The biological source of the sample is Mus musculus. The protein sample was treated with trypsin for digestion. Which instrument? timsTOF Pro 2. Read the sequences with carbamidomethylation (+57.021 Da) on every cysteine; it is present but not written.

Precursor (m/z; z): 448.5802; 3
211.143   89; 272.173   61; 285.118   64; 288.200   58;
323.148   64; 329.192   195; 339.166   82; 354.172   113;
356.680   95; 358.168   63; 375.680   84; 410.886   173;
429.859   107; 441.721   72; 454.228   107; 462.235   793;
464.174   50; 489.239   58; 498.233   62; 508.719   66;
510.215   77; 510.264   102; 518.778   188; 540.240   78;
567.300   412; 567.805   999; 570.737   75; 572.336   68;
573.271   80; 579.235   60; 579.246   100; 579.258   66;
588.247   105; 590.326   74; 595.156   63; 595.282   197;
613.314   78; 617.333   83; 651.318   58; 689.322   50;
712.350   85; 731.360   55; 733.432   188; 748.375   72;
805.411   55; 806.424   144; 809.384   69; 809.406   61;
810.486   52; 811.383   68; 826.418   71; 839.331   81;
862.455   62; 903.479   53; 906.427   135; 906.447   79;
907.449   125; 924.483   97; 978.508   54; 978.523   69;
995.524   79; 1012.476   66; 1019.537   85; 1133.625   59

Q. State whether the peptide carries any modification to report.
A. No modifications to list.

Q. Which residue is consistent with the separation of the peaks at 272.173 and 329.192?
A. It works out to 57.019, which fits glycine (G) (residue mass 57.021).

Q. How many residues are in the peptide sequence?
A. Number of residues: 12.

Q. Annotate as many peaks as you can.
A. 272.173 [y2]; 329.192 [y3]; 573.271 [y5]; 826.418 [y7]; 462.235 [y8^2+]; 518.778 [y9^2+]; 1133.625 [y10]; 567.300 [y10^2+]; 211.143 [b2]; 712.350 [y6-NH3]; 809.384 [y7-NH3]; 906.447 [y8-NH3]; 1019.537 [y9-NH3]; 510.264 [y9-NH3^2+]; 595.282 [int PPRED]

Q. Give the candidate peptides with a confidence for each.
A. LPPLPPREDGPR
ID confidence: 0.99
Competing matches: none found

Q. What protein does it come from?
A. Protein CREG1 (Creg1, O88668), residues 46 to 57.

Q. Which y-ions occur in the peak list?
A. y2, y3, y5, y7, y8, y9 and y10.

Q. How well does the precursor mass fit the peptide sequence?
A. m/z calculated: 448.5859. Resulting error: -12.6 ppm.

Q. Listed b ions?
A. b2.